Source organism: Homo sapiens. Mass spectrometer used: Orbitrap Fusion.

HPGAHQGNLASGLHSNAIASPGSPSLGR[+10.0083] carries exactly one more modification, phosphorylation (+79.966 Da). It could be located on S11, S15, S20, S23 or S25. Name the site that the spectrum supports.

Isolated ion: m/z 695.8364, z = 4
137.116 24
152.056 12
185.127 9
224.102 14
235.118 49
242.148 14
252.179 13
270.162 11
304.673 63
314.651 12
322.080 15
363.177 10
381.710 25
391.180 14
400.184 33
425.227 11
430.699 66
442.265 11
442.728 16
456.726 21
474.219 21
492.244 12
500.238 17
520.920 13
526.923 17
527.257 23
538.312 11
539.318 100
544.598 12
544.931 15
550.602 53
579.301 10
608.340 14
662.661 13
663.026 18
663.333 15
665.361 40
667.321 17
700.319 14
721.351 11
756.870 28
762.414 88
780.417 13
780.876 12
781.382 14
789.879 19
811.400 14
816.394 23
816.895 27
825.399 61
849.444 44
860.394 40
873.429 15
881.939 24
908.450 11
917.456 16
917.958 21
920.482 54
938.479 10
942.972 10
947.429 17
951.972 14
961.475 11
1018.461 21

Ion evidence (y5++ at 270.162, y4 at 442.265 and y5 at 539.318) fits S23, not S25. With the modification on S23 there is a fit to y8++ at 430.699 and y8 at 860.394; with it on S20 there is not. What is seen for y8++ at 430.699, b17+++ at 550.602 and b17++ at 825.399 fits S23 and does not fit S15. S23 carries the modification: HPGAHQGNLASGLHSNAIASPGS[+79.9663]PSLGR[+10.0083].

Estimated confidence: very high, 99%
Assignments: 185.127 = y1; 242.148 = y2; 442.265 = y4; 539.318 = y5; 270.162 = y5++; 860.394 = y8; 430.699 = y8++; 947.429 = y9; 474.219 = y9++; 1018.461 = y10; 235.118 = b2; 363.177 = b4; 500.238 = b5; 314.651 = b6++; 400.184 = b8++; 456.726 = b9++; 492.244 = b10++; 789.879 = b16++; 526.923 = b16+++; 825.399 = b17++; 550.602 = b17+++; 881.939 = b18++; 917.456 = b19++; 608.340 = y6-H3PO4; 304.673 = y6-H3PO4++; 665.361 = y7-H3PO4; 762.414 = y8-H3PO4; 381.710 = y8-H3PO4++; 849.444 = y9-H3PO4; 920.482 = y10-H3PO4; 391.180 = b8-H2O++; 780.876 = b16-H2O++; 816.394 = b17-H2O++; 873.429 = b18-NH3++; 908.450 = b19-H2O++; 951.972 = b20-H2O++; 322.080 = internal PGS[+79.9663]; 527.257 = b16+++ isotope; 781.382 = b16-H2O++ isotope; 816.895 = b17-H2O++ isotope; 917.958 = b19++ isotope